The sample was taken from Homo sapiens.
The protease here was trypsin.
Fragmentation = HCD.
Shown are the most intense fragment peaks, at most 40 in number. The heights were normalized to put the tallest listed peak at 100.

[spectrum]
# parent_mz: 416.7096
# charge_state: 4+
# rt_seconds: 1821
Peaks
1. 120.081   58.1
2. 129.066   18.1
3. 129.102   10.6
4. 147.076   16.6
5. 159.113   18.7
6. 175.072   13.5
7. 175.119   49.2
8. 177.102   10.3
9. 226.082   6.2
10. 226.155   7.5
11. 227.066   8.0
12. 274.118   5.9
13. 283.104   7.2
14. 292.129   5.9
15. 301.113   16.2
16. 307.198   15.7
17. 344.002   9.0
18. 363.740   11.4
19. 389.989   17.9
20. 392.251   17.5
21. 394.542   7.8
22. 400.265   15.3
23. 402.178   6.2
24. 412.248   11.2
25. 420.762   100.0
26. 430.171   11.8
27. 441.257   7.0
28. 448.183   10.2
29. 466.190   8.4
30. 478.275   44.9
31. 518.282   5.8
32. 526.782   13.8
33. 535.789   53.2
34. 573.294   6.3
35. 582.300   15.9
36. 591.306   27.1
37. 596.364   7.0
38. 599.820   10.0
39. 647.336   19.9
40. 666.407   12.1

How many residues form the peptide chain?
The peptide is 16 residues long.

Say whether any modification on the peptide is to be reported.
No, none.

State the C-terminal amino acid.
It is arginine (R).

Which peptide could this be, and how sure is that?
SSSGFQDDGGLGRPKR
Confidence: confident

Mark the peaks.
120.08: immonium F, 147.08: a2, 175.07: b2, 175.12: y1, 226.16: internal PK, 274.12: internal SGF-18, 292.13: internal SGF, 301.11: b4-18, 307.20: y5^2, 363.74: y6^2, 392.25: y7^2, 400.27: y3, 412.25: y8-17^2, 420.76: y8^2, 448.18: b5-18, 466.19: b5, 478.28: y9^2, 526.78: y10-18^2, 535.79: y10^2, 591.31: y11-17^2, 596.36: y5-17, 599.82: y11^2

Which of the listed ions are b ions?
b2 and b5.

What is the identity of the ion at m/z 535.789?
The peak at m/z 535.789 is assigned to y10^2, which represents the last 10 residues (DDGGLGRPKR), charge 2+.